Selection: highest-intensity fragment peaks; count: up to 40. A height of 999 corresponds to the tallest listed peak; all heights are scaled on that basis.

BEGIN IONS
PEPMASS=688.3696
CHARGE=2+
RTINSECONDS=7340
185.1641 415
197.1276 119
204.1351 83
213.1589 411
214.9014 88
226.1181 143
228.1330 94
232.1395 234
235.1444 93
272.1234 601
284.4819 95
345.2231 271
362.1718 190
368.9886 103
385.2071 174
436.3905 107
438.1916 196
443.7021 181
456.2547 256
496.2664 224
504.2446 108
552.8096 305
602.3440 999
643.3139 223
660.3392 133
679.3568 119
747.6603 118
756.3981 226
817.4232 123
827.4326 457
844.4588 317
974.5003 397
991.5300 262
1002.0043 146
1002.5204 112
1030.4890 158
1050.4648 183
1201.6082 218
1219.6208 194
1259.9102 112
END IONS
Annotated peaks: 185.1641: VL-28 internal, 213.1589: VL internal, 272.1234: b3, 385.2071: b4, 496.2664: y8(2+), 552.8096: y9(2+), 602.3440: y10(2+), 643.3139: y5-17, 660.3392: y5, 679.3568: parent-18(2+), 756.3981: y6-17, 827.4326: b8-18, 844.4588: y7, 991.5300: y8, 1201.6082: b11
Possible identities:
* GDVLFALEEARR, probability 99%
Mods: none
Calculated mass: 1374.7256 Da
Precursor error: -0.7 ppm
Bond coverage: 6 of 11
Source protein: Peptidase, M16 family (CT1548, Q8KC77)
Protein's organism: Chlorobaculum tepidum
Observed mass: 1374.725 Da
Stretches of unproven order: G1-D2, A6-L7, E8-R11

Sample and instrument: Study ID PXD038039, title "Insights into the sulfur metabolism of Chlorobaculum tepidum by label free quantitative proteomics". Organism(s): Chlorobaculum tepidum TLS. Conditions of this sample: material: whole cell lysate; time: 40 hours post incubation. Peptides were generated by digestion with trypsin. The peptide ions were fragmented by HCD.